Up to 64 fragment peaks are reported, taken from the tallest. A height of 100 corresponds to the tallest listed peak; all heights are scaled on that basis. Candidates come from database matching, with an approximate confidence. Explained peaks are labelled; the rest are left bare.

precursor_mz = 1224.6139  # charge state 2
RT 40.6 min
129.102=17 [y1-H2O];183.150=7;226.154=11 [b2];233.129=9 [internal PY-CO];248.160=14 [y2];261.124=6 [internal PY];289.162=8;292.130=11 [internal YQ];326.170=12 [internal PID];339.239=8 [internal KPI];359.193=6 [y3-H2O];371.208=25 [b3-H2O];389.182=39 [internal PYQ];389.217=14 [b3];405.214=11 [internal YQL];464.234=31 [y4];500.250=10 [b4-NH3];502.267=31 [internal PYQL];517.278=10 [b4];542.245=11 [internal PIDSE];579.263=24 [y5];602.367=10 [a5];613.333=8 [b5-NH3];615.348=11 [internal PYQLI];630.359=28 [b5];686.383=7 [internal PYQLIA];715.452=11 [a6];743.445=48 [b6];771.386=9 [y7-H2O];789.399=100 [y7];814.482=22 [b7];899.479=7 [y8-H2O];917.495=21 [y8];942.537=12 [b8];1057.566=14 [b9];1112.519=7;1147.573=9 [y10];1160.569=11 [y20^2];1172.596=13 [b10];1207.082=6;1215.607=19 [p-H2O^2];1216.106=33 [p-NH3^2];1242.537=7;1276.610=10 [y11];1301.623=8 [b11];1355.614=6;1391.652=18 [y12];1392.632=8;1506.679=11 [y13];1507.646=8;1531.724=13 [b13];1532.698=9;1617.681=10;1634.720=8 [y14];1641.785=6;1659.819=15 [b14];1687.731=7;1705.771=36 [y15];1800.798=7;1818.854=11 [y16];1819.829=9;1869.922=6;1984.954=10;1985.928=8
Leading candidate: KPYQLIAQDN[+0.9840]ETEKPIDSETK [99%]
Elemental formula: C106H170N26O40; Calculated monoisotopic mass: 2447.2068 Da; Error: +2.6 ppm; Bonds covered: 16 of 20

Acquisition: The sample material stems from Homo sapiens. Protein digestion was performed with trypsin. For these spectra the fragmentation method was HCD.